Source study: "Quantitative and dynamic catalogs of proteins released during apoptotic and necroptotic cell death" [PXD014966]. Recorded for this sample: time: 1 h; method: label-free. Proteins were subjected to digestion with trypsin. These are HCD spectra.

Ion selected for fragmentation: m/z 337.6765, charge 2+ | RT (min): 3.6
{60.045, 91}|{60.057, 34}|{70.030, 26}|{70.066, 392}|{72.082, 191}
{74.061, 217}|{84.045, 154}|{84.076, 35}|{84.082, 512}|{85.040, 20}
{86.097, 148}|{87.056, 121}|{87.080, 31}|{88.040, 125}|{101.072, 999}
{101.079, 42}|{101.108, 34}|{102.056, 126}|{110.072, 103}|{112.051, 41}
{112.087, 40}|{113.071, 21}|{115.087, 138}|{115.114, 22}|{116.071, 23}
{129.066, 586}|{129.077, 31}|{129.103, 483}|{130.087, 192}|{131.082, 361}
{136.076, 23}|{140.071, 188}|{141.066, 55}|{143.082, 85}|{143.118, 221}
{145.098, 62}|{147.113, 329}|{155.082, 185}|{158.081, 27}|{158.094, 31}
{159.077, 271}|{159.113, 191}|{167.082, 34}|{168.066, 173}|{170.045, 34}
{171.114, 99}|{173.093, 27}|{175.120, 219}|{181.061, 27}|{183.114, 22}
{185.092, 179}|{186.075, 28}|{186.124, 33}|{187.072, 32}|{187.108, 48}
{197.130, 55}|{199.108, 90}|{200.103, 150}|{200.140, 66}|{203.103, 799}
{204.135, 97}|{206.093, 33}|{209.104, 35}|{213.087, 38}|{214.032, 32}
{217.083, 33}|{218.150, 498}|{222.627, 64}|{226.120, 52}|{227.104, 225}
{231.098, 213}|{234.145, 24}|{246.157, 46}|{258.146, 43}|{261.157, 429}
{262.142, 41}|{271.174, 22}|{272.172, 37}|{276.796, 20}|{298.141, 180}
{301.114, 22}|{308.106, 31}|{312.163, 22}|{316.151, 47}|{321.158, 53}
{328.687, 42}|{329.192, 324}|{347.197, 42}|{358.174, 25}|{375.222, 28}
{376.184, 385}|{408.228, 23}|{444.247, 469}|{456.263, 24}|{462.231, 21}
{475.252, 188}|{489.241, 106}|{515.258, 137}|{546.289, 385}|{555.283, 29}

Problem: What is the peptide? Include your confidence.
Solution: GAAVDGGK
Certainty: 99%
Other candidates: nothing close

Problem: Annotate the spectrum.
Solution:
72.082,V immonium
84.082,K-NH3 immonium
88.040,D immonium
101.072,a2
101.108,K immonium
129.066,b2
129.103,y1-H2O
130.087,y1-NH3
147.113,y1
186.124,y2-H2O
187.108,y2-NH3
200.103,b3
204.135,y2
261.157,y3
358.174,y4-H2O
376.184,y4
475.252,y5
546.289,y6

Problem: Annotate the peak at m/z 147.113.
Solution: The identity of the m/z 147.113 peak is y1: the last residue (K), charge 1+.

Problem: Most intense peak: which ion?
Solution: Assignment for m/z 101.072: a2, i.e. the first 2 residues (GA), charge 1+, minus CO.

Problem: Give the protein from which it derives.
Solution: B-cell receptor-associated protein 31 (BCAP31, P51572), residues 160 to 167.